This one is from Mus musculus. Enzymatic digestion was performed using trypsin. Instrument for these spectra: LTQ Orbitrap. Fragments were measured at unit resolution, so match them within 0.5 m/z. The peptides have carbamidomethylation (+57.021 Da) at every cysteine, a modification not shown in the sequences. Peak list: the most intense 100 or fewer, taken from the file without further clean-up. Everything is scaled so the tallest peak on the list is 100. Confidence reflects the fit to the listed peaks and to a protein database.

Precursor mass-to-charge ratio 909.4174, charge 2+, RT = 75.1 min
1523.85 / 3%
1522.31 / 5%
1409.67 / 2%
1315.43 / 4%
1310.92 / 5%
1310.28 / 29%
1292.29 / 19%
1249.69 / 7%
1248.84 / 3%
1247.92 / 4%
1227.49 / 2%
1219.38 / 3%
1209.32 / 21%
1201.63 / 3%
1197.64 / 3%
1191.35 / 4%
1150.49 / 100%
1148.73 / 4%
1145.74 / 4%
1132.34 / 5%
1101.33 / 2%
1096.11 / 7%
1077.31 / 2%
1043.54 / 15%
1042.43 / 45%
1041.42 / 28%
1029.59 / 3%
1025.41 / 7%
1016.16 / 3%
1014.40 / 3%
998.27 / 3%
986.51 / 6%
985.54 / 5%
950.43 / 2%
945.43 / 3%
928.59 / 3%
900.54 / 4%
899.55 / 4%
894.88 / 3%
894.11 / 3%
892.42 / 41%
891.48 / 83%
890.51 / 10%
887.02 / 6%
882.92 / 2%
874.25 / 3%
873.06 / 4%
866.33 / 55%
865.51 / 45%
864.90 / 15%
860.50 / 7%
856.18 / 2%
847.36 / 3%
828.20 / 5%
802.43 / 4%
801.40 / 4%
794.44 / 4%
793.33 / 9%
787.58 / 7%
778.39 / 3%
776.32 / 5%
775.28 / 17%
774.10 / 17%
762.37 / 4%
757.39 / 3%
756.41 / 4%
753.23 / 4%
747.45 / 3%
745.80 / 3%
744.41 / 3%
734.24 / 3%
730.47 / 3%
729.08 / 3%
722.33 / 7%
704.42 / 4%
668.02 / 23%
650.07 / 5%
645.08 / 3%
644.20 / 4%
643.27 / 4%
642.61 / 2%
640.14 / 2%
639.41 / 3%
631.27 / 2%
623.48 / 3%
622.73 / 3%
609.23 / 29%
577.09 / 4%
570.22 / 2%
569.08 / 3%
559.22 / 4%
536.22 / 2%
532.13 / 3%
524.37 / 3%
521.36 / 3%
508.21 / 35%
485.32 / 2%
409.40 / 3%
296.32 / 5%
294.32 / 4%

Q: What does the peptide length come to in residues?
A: 16 residues in total.

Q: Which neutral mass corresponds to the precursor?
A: From (m/z − 1.00728) × 2 we get 1816.820 Da.

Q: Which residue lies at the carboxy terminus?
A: Arginine, written R.

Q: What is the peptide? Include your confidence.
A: FFGGCVPEMALTPDDR(+6) (99%)

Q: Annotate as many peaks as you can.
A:
y4+: 508.21
b5+: 569.08
y5+: 609.23
a6+: 640.14
y6+: 722.33
y7-H2O+: 775.28
y7+: 793.33
y7+ isotope: 794.44
a8+: 866.33
b9+: 1025.41
y10+: 1150.49
b11+: 1209.32
y12+: 1409.67